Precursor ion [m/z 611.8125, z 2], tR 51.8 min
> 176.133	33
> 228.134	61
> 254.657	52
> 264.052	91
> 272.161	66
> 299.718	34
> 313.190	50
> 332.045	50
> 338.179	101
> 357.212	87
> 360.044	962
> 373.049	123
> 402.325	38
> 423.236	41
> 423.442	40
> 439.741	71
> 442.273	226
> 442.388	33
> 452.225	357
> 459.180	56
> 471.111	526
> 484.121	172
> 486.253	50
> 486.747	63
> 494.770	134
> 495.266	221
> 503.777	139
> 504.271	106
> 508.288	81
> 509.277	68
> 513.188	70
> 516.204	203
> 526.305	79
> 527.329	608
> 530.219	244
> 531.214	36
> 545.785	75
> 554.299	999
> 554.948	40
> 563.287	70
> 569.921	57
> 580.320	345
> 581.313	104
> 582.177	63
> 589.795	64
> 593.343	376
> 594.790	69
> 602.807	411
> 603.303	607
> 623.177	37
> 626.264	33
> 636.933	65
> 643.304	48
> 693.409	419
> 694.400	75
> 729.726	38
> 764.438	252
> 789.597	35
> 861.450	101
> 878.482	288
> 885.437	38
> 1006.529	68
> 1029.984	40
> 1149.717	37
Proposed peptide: DTQNALKNYR
ID confidence: 0.99
Close rivals: nothing close
PTMs: none | Formula: C51H83N17O18 | Calculated mass: 1221.6102 Da | Matched intensity: 49% | Cleavages seen: 8 of 9 | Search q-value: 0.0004 | Protein's organism: Homo sapiens | Order not shown by the fragments: Y9-R10
Assignments: 338.179 = y2; 439.741 = y7^2; 452.225 = y3; 459.180 = b4; 495.266 = y8-NH3^2; 503.777 = y8^2; 513.188 = b5-NH3; 530.219 = b5; 545.785 = y9-NH3^2; 554.299 = y9^2; 563.287 = y4-NH3; 580.320 = y4; 602.807 = p-H2O^2; 603.303 = p-NH3^2; 643.304 = b6; 693.409 = y5; 764.438 = y6; 861.450 = y7-NH3; 878.482 = y7; 885.437 = b8; 1006.529 = y8

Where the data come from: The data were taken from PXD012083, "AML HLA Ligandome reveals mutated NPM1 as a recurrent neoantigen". Organism: Homo sapiens. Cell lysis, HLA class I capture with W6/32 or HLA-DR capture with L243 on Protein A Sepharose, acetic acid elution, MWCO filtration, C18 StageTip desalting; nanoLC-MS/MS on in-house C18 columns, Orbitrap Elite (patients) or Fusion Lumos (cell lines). Recorded for this sample: material: peripheral blood mononuclear cells; clinical group: acute myeloid leukemia; extract: HLA-bound peptides (immunoprecipitation). Digestion protocol: none (no protease). How were the ions fragmented? By CID.